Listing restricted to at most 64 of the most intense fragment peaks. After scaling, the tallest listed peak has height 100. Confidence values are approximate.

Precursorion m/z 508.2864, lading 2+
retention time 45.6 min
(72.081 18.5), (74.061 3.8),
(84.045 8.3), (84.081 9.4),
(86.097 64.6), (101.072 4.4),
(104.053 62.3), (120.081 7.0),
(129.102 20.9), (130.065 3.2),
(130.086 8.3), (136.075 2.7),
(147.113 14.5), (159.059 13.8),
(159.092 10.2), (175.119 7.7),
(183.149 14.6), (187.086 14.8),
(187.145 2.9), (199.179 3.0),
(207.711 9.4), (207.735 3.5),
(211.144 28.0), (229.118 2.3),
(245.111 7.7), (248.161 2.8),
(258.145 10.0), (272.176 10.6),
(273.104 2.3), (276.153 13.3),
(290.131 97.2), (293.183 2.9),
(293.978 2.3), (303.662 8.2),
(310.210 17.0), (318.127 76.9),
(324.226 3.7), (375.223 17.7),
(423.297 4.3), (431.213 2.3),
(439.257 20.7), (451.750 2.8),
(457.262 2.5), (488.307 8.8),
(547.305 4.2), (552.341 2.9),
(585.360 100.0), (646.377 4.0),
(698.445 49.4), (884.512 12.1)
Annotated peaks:
147.113 → y1
276.153 → y2
375.223 → y3
488.307 → y4
585.360 → y5
293.183 → y5²⁺
698.445 → y6
318.127 → b2
431.213 → b3
129.102 → y1-H2O
130.086 → y1-NH3
258.145 → y2-H2O
290.131 → a2
183.149 → internal IP-CO
211.144 → internal IP
229.118 → internal VE
310.210 → internal PLV
324.226 → internal IPL
423.297 → internal IPLV
439.257 → internal PLVE
72.081 → V immonium
84.045 → E-H2O immonium
84.081 → K-NH3 immonium
86.097 → L/I immonium
104.053 → M immonium
159.092 → W immonium
Proposed sequence: MWIPLVEK
Certainty: 0.99
Molecular formula: C49H78N10O11S; Precursor mass error: +1.0 ppm; Cleavages seen: 6 of 7; Protein match: NIPSNAP family protein (C5615_07535, A0A2S8IZG1); Measured neutral mass: 1014.558 Da

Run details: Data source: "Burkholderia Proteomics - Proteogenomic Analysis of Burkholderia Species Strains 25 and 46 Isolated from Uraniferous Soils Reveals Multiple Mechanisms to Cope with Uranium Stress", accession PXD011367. Taxon: Burkholderia sp. H5.7(2011). The sample: strain: SRS-46; genome: SAMN08567954; material: cells; treatment: untreated (no uranium); dose: 0 µM uranium; time: 1 day; medium: 4 M medium with 0.04% yeast extract. The protease here was trypsin. Note that the instrument was Q Exactive.